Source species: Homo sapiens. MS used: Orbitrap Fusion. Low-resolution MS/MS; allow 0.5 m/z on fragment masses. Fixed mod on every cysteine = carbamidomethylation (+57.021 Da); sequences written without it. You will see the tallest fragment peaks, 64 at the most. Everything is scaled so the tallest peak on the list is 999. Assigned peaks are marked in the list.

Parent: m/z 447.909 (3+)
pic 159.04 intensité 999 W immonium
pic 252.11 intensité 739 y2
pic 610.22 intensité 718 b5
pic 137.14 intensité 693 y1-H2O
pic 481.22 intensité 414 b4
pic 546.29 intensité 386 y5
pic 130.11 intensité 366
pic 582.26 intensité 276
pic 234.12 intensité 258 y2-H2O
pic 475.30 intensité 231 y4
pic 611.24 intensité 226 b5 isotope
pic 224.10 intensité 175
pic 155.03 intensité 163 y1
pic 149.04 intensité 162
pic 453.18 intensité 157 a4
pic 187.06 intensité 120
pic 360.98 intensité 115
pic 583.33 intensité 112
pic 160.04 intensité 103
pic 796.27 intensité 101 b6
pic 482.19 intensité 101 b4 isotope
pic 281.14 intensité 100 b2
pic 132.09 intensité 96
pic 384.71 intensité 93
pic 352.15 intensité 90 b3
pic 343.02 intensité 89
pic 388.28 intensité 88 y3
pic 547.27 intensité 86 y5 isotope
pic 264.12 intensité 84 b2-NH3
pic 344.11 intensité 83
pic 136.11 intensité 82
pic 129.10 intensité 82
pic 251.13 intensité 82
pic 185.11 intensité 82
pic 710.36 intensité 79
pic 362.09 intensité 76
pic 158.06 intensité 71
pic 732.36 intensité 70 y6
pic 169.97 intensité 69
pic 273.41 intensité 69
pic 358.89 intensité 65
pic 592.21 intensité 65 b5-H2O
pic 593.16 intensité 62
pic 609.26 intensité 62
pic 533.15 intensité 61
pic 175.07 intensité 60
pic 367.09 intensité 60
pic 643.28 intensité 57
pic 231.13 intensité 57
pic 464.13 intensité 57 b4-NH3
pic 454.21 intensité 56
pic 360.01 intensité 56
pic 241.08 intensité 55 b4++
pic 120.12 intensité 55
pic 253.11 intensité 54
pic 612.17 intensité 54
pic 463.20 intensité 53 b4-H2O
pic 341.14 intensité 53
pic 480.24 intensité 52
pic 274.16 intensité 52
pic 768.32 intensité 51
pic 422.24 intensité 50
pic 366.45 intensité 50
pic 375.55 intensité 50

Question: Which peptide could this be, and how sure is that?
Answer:
#1 NR[Label:13C(6)15N(4)]AEEWASK[Label:13C(6)15N(2)]PK[Label:13C(6)15N(2)] | 99%

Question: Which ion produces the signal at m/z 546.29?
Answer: At m/z 546.29: y5, corresponding to the last 5 residues (ASKPK), charge 1+.

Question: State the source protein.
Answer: Probable E3 ubiquitin-protein ligase IRF2BPL (IRF2BPL, Q9H1B7), residues 363 to 373.

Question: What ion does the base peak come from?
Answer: Identity of m/z 159.04: W immonium - the immonium ion of tryptophan.

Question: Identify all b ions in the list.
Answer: b2, b3, b4, b5 and b6.